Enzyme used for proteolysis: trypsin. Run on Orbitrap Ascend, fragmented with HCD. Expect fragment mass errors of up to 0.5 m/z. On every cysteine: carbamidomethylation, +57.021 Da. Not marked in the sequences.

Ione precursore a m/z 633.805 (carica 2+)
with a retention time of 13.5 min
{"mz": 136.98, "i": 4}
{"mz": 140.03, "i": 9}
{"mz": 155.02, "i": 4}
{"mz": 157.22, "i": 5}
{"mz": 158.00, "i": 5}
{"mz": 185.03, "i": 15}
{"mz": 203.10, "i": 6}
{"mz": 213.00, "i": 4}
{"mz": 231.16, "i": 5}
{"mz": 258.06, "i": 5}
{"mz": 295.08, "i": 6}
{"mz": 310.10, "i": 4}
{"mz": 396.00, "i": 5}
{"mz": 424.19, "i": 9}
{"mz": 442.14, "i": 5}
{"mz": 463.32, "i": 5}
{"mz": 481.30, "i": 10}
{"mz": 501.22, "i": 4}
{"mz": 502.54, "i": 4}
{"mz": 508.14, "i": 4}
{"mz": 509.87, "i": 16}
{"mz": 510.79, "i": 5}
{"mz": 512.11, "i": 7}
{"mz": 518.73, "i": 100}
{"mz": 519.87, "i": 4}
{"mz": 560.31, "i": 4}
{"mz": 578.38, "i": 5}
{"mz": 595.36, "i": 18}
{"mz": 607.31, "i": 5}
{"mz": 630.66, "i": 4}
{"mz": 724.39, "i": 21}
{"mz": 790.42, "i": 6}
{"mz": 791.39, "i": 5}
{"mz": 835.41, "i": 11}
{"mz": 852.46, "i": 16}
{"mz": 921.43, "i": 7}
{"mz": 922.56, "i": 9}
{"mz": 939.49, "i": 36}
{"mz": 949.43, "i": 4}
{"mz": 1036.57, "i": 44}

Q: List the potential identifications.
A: ETPSQENGPTAK[Label:13C(6)15N(2)]
ID confidence: near certain
Other candidates: -

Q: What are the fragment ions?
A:
155.02,y_1
203.10,a_2
213.00,b_2-H2O
231.16,b_2
310.10,b_3-H2O
424.19,y_4
463.32,y_5-H2O
481.30,y_5
509.87,y_10-H2O++
518.73,y_10++
560.31,y_11-H2O++
578.38,y_6-NH3
595.36,y_6
724.39,y_7
835.41,y_8-NH3
852.46,y_8
921.43,y_9-H2O
922.56,y_9-NH3 or b_9-H2O
939.49,y_9
1036.57,y_10

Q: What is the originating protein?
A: Protein phosphatase 1G (PPM1G, O15355), residues 198 to 209.

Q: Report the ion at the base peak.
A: m/z 518.73 is due to y_10++, that is, the last 10 residues (PSQENGPTAK), charge 2+.

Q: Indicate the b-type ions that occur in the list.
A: b2.